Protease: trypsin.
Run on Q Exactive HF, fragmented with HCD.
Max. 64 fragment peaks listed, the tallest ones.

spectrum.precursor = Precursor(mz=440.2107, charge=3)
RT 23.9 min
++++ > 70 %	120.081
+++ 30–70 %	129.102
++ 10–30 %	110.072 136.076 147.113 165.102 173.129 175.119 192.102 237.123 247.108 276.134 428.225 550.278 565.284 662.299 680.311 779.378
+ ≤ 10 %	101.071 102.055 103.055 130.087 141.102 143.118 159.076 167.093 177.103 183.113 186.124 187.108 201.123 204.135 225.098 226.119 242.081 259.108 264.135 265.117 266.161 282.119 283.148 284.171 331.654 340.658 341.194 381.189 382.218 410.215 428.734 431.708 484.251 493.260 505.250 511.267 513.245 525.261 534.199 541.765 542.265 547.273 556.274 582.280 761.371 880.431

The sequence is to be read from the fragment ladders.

For the precursor at m/z 440.2107 in charge state 3+, the neutral mass is 1317.610 Da.

From a start of water plus a proton (19.018), the y ions read from the C-terminal end:
y1 147.113: +128.095 = K
y2 284.171: +137.058 = H
y3 341.194: +57.023 = G
y4 428.225: +87.031 = S
y5 565.284: +137.059 = H
y6 680.311: +115.027 = a gap consistent with D
y7 779.378: +99.067 = V
y8 880.431: +101.053 = T
The last y ion falls 438.19 short of MH+, which corresponds to a gap that this step does not resolve

Partial sequence: <gap 438.19>TV<gap 115.027>HSGHK.

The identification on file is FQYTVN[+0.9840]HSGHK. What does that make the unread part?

438.19 = FQY (calculated 438.190)
115.027 = N[+0.9840] (calculated 115.027)
Its calculated mass is 1317.610 Da, and the precursor gives 1317.610.

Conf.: 99%
Ion assignments:
  147.11 y1
  284.17 y2
  341.19 y3
  428.23 y4
  565.28 y5
  283.15 y5^2
  680.31 y6
  340.66 y6^2
  779.38 y7
  880.43 y8
  276.13 b2
  129.10 y1-H2O
  130.09 y1-NH3
  266.16 y2-H2O
  410.22 y4-H2O
  547.27 y5-H2O
  662.30 y6-H2O
  331.65 y6-H2O^2
  761.37 y7-H2O
  381.19 y7-H2O^2
  431.71 y8-H2O^2
  513.25 y9-H2O^2
  259.11 b2-NH3
  173.13 TV-CO internal
  183.11 TV-H2O internal
  201.12 TV internal
  225.10 HS internal
  237.12 YT-CO internal
  247.11 YT-H2O internal
  265.12 YT internal
  282.12 HSG internal
  101.07 imm. Q
  110.07 imm. H
  120.08 imm. F
  136.08 imm. Y